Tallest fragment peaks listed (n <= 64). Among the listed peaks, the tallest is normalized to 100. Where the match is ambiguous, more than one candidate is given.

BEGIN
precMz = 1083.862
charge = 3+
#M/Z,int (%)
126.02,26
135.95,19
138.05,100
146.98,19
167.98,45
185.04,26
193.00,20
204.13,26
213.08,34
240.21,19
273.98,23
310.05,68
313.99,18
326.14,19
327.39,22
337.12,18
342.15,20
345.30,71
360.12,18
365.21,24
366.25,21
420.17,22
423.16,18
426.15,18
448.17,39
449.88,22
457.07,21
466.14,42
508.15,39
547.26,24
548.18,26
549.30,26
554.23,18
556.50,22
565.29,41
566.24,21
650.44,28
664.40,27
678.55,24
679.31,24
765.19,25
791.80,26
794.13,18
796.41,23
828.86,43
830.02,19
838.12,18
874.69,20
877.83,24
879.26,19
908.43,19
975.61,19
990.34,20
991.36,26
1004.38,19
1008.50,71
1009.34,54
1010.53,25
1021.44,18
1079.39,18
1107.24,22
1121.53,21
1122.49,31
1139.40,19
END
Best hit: INHTVILDDPFDDPPDLLIPDRS(ph)PEPTK
Confidence: more likely than not
Alternatives: INHTVILDDPFDDPPDLLIPDRSPEPT(ph)K [less likely]
These differ only in where the modification sits.
Protein match: Peptidyl-prolyl cis-trans isomerase-like 4 (Ppil4, Q9CXG3)
Protein's organism: Mus musculus
Explained peaks, taking the likeliest candidate:
146.98 y1
337.12 a3
345.30 y3
365.21 b3
448.17 b4-H2O or y7 2+
466.14 b4
547.26 b5-H2O
548.18 b5-NH3
554.23 y5-NH3 or y9 2+
565.29 b5
678.55 b6
796.41 y7-H3PO4
877.83 y15 2+
991.36 y8-H2O
1008.50 y9-H3PO4 or y26 3+
1021.44 b9
1121.53 y10-H3PO4 or b20 2+

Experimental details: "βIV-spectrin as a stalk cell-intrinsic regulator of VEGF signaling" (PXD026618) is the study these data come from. Origin (species): Mus musculus. The study asks how the cytoskeletal protein betaIV-spectrin regulates sprouting angiogenesis and VEGF receptor 2 signaling. Proteomes and phosphoproteomes of control and betaIV-spectrin knockdown (shRNA) mouse embryonic endothelial cells were compared by label-free LC-MS/MS. Sample details: material: endothelial cells; extract: phosphopeptide enrichment, Fe-NTA. Acquired on Orbitrap Fusion Lumos. The fragment scans are low resolution (about ±0.5 m/z).